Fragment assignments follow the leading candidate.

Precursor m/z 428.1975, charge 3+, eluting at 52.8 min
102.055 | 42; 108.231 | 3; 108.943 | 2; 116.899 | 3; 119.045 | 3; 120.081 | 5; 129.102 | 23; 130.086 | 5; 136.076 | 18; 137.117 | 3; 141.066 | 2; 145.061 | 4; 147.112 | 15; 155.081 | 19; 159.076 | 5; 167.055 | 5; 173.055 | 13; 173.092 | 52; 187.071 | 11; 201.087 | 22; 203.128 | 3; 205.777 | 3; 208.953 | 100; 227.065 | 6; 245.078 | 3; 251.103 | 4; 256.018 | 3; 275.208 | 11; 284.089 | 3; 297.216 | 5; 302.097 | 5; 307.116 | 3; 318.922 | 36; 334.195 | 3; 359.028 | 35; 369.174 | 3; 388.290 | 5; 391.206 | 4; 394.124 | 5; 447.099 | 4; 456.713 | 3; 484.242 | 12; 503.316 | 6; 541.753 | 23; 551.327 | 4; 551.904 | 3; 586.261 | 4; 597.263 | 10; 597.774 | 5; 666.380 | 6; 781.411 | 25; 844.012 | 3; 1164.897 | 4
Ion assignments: 173.092 [a2], 102.055 [E immonium], 781.411 [y6], 541.753 [y9++], 129.102 [y1-H2O], 201.087 [b2], 136.076 [Y immonium], 147.112 [y1], 484.242 [y8++], 275.208 [y2], 597.263 [y10-H2O++], 666.380 [y5], 503.316 [y4], 388.290 [y3], 302.097 [internal EDG], 130.086 [y1-NH3], 394.124 [internal N[Deamidated]YD], 391.206 [y6++], 284.089 [internal EDG-H2O]
Proposed peptide: AEDGEN[Deamidated]YDIKK [0.99]
Modified residues: deamidation on N6 | Chemical formula: C54H83N13O23 | Precursor error: -1.4 ppm | Share of listed intensity explained: 48% | Bonds covered: 8 of 10 | Taxon: Homo sapiens | Measured neutral mass: 1281.571 Da | Residues whose order the peaks leave open: A1-E2, G4-E5

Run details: Species of origin: Homo sapiens. Sample details: material: FFPE prostate tissue; method: super-SILAC spike-in, SAX fractionation, Q Exactive. Protease used: trypsin. Fragmentation type: HCD.